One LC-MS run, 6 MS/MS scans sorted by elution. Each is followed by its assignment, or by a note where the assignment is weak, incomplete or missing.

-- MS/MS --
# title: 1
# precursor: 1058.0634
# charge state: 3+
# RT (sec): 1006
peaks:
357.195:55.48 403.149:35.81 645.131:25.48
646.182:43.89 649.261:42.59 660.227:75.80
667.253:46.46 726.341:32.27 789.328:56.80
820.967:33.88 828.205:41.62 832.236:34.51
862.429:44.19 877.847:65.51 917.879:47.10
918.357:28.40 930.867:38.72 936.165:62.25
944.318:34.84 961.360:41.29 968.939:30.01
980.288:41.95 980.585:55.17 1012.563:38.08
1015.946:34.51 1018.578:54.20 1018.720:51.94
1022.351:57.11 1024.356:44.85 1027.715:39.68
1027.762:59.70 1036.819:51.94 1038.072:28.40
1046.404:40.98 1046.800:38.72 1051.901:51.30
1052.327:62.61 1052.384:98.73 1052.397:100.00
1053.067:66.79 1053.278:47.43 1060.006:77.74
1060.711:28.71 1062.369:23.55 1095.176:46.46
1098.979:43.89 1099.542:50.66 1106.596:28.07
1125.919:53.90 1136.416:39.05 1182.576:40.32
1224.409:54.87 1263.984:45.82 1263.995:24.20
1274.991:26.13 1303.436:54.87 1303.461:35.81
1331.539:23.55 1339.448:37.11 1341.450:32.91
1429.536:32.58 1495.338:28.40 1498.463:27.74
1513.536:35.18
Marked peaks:
726.34 y7
1264.00 y28++
646.18 b6
1062.37 b12
1339.45 b14 +YN
1513.54 b33++
1052.38 precursor-NH3+++
Peptide matches:
* SGGNSY[+79.9663]GSGGASYNPGSHGGY[+79.9663]GGGSGGGSSYQGK, unlikely, 15%
* SGGNSY[+79.9663]GSGGASY[+79.9663]NPGSHGGYGGGSGGGSSYQGK, unlikely, 15%
* SGGNSY[+79.9663]GSGGASYNPGSHGGYGGGS[+79.9663]GGGSSYQGK, unlikely, 10%
* something else, possible, 60%
These differ only in where the modification sits.

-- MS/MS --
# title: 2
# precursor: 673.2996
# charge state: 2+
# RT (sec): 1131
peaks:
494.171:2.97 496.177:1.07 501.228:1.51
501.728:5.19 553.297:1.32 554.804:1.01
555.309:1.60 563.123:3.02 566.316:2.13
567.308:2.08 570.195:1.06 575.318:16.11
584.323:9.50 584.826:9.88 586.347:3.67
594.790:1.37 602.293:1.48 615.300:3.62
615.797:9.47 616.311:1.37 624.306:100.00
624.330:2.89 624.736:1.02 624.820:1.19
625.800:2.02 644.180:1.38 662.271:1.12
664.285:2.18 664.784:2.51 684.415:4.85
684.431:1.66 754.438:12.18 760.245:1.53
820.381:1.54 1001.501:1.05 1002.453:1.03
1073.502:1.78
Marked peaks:
586.35 y4
754.44 y6 +PA
760.25 b6
494.17 b4-H3PO4
662.27 b6-H3PO4
1073.50 b9-H3PO4
624.31 precursor-H3PO4++
664.29 precursor-H2O++
664.78 precursor-NH3++
Peptide matches:
* S[+79.9663]RTS[+79.9663]PAPWKR, likely, 70%
* SRT[+79.9663]S[+79.9663]PAPWKR, unlikely, 15%
* something else, unlikely, 15%
These differ only in where the modification sits.

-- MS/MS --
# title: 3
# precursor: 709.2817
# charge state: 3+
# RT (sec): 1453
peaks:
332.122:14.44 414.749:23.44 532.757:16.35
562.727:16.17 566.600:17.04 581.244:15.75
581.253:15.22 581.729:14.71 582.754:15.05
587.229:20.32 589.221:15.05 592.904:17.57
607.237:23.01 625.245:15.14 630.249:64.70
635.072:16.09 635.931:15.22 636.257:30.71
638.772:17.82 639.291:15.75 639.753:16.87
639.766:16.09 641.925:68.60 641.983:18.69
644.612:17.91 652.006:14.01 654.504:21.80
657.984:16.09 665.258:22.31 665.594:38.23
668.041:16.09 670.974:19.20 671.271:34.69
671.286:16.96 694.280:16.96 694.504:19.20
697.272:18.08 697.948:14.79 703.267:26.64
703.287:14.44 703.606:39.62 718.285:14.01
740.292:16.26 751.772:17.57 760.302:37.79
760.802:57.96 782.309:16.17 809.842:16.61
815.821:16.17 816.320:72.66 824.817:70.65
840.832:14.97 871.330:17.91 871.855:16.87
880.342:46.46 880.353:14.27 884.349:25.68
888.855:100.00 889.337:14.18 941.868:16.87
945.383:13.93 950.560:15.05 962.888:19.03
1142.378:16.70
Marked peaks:
581.24 y8++
703.29 y10++ +ED
760.30 y11++ +N
824.82 y12++ +E
888.86 y13++ +Q
592.90 y13+++
641.93 y14+++ +F
607.24 b5
630.25 y9-NH3++
694.28 y10-H2O++
815.82 y12-H2O++
816.32 y12-NH3++
880.34 y13-NH3++
332.12 b3-H2O
589.22 b5-H2O
703.27 precursor-H2O+++
703.61 precursor-NH3+++
760.80 y11++ 13C
Peptide matches:
* DSFQENEDGY[+79.9663]RWQDTR, probable, 90%
Modified residues: phosphorylation on Y10 | Calculated mass: 2124.8174 Da

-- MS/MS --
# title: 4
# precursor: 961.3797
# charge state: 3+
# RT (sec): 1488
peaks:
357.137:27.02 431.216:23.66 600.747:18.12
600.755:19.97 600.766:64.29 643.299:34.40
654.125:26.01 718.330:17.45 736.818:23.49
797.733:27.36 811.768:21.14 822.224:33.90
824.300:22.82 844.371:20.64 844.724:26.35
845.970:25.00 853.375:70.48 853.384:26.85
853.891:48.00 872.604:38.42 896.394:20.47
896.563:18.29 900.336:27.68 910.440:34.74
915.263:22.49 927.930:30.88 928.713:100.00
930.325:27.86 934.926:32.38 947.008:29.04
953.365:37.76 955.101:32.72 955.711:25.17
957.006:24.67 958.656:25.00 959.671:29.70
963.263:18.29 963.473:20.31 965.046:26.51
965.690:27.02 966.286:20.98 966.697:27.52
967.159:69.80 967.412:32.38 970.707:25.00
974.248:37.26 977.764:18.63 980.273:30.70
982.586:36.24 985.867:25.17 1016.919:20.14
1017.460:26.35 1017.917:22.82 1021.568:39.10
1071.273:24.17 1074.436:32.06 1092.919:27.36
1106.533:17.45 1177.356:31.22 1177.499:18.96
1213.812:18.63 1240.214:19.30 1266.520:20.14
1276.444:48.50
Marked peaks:
600.76 y9++
853.38 y13++
1016.92 y16++ +DPD
1074.44 y17++ +D
1177.36 b10
1276.44 b21++
844.37 y13-H2O++
928.71 precursor-H3PO4+++
955.71 precursor-NH3+++
Peptide matches:
* FTGS[+79.9663]FDDDPDPHRDPY[+79.9663]GEEVDRR, possible, 40%
* FT[+79.9663]GSFDDDPDPHRDPY[+79.9663]GEEVDRR, unlikely, 20%
* something else, possible, 40%
These differ only in where the modification sits.

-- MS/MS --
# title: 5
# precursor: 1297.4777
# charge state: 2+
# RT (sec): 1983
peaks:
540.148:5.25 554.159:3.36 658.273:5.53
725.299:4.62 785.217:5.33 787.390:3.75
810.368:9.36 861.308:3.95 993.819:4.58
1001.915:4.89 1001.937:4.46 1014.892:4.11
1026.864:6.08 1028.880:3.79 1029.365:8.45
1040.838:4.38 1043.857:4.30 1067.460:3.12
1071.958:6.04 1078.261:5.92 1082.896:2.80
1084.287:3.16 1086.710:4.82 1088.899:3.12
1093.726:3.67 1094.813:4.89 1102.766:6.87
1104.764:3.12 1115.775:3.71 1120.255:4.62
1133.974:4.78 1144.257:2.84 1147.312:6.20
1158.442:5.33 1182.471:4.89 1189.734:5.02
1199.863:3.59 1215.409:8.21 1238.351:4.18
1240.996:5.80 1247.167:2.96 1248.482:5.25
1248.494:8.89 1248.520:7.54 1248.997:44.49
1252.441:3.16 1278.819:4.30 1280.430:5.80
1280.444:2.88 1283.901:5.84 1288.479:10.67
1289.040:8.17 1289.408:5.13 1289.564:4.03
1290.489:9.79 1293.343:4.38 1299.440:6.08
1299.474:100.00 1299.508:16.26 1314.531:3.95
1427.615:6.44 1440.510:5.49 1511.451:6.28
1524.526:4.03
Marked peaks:
810.37 y7
1067.46 y9 +QE
1314.53 y11 +C[+57.0215]S
1427.62 y12 +I
1158.44 y19++
1280.43 b10
1252.44 a10
1248.49 precursor-H3PO4++
1288.48 precursor-H2O++
Peptide matches:
* DYDVY[+79.9663]SDNDIC[+57.0215]SQESEDNFAK, possible, 50%
* DYDVYS[+79.9663]DNDIC[+57.0215]SQESEDNFAK, unlikely, 30%
* DY[+79.9663]DVYSDNDIC[+57.0215]SQESEDNFAK, unlikely, 10%
These differ only in where the modification sits.

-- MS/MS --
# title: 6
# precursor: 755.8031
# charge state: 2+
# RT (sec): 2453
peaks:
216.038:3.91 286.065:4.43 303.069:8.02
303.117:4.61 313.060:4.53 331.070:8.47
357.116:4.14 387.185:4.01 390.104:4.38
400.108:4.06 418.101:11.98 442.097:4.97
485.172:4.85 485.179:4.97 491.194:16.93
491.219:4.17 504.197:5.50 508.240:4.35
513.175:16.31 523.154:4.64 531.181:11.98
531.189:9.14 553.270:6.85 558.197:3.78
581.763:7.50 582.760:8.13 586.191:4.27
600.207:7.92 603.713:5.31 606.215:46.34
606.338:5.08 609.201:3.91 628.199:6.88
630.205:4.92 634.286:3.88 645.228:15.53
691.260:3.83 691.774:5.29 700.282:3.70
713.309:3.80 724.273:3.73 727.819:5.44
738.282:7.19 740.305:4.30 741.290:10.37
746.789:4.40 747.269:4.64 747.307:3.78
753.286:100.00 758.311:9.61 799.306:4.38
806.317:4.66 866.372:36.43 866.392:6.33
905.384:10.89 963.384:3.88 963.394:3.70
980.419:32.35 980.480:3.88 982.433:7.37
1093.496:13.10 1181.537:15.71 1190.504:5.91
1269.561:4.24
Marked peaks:
491.19 y3 +TY[+79.9663]K
606.22 y4 +D
753.29 y5 +F
866.37 y6 +L
980.42 y7 +N
1093.50 y8 +L
634.29 y10++ +SS
331.07 b2 +Y[+79.9663]S
418.10 b3 +S
531.18 b4 +L
645.23 b5 +N
758.31 b6 +L
905.38 b7 +F
963.38 y7-NH3
581.76 y9-H2O++
313.06 b2-H2O
513.18 b4-H2O
628.20 b5-NH3
740.31 b6-H2O
741.29 b6-NH3
216.04 a1
303.07 a2
390.10 a3
746.79 precursor-H2O++
Peptide matches:
* Y[+79.9663]SSLNLFDTY[+79.9663]K, confident, 98%
Modified residues: phosphorylation on Y1 and phosphorylation on Y10 | Calculated mass: 1509.5830 Da

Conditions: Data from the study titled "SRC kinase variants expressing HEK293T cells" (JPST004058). Material from Homo sapiens was analysed. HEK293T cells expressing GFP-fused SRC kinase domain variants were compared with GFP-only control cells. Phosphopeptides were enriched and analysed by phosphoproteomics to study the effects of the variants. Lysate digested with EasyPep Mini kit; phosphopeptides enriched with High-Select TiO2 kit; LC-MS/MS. Experimental condition: strain: HEK293T; material: cell lysate; extract: TiO2 phosphopeptide enrichment. Protein digestion was performed with trypsin.